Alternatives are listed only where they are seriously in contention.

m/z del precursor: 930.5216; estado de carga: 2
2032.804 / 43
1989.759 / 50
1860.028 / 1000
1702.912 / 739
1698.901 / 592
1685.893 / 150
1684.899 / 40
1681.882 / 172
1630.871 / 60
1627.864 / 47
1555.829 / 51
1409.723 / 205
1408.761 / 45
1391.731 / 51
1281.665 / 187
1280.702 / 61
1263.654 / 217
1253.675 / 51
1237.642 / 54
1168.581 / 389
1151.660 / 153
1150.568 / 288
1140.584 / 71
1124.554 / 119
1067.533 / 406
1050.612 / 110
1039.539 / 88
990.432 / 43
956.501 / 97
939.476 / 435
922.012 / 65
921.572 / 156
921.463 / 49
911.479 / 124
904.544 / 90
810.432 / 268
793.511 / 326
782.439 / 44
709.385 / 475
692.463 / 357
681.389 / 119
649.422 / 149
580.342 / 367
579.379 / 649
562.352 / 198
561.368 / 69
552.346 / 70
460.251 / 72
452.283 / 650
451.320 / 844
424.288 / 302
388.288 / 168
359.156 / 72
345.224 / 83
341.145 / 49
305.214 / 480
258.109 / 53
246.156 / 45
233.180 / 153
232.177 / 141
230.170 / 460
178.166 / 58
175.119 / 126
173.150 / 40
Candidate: [TMTpro]-FQETEQTIQK[TMTpro], 0.99
Chemical formula: C70[13C]14H136N16[15N]4O26
Theoretical neutral mass: 1859.0286 Da
Precursor mass error: +0.0 ppm
Cleavages seen: 9 of 9
Source protein: EMILIN-2 (EMILIN2, Q9BXX0)
Residues: 594-603
Organism: Homo sapiens
Peak identities:
m/z 1860.028: precursor
m/z 451.320: y1
m/z 452.283: b1
m/z 579.379: y2
m/z 305.214: intact tag
m/z 709.385: b3
m/z 939.476: b5
m/z 1067.533: b6
m/z 1168.581: b7
m/z 580.342: b2
m/z 692.463: y3
m/z 793.511: y4
m/z 424.288: a1
m/z 1150.568: b7-H2O
m/z 810.432: b4
m/z 1263.654: b8-H2O
m/z 1409.723: b9
m/z 562.352: y2-NH3
m/z 1281.665: b8
m/z 921.572: y5
m/z 1151.660: y7
m/z 911.479: a5
m/z 681.389: a3
m/z 1050.612: y6
m/z 904.544: y5-NH3
m/z 1039.539: a6
m/z 359.156: int. QET
m/z 1140.584: a7
m/z 552.346: a2
m/z 561.368: y2-H2O
m/z 922.012: precursor-NH3²⁺
m/z 1280.702: y8
m/z 258.109: int. QE
m/z 1253.675: a8
m/z 921.463: b5-H2O
m/z 341.145: int. QET-H2O
m/z 1408.761: y9
m/z 782.439: a4

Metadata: The sample is from Homo sapiens. The enzyme used for digestion was trypsin. Note that the instrument was Q Exactive HF-X. Note that fragments of known charge are reported as if singly charged.